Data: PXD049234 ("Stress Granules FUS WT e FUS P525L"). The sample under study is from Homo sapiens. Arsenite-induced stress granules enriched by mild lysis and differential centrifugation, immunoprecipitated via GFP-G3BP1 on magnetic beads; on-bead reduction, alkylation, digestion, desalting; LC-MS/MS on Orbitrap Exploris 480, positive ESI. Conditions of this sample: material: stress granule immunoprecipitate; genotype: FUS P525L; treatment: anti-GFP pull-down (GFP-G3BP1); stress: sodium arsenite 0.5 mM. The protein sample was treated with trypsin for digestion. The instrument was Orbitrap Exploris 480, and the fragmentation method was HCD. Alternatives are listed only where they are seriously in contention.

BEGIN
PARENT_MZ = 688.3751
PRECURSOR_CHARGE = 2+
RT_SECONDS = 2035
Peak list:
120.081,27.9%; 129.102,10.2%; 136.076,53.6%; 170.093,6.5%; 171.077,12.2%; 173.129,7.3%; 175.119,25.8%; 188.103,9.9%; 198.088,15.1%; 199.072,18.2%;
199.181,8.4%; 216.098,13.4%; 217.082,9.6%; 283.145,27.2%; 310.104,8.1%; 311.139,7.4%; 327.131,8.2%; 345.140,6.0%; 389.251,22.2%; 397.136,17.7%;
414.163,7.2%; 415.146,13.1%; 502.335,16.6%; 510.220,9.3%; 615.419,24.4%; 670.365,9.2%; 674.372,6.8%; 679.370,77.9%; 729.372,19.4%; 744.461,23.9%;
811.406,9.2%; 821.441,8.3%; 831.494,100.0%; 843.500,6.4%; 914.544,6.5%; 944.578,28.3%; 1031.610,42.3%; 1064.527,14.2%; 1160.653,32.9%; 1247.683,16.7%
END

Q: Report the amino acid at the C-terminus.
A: Arginine, R.

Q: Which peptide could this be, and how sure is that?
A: QSESLSELITLR - 0.99

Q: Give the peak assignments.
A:
175.119: y1
188.103: a2
198.088: b2-H2O
199.072: b2-NH3
216.098: b2
217.082: int. SE
327.131: b3-H2O
345.140: b3
389.251: y3
414.163: b4-H2O
415.146: b4-NH3
502.335: y4
615.419: y5
679.370: precursor-H2O^2
744.461: y6
831.494: y7
944.578: y8
1031.610: y9
1160.653: y10
1247.683: y11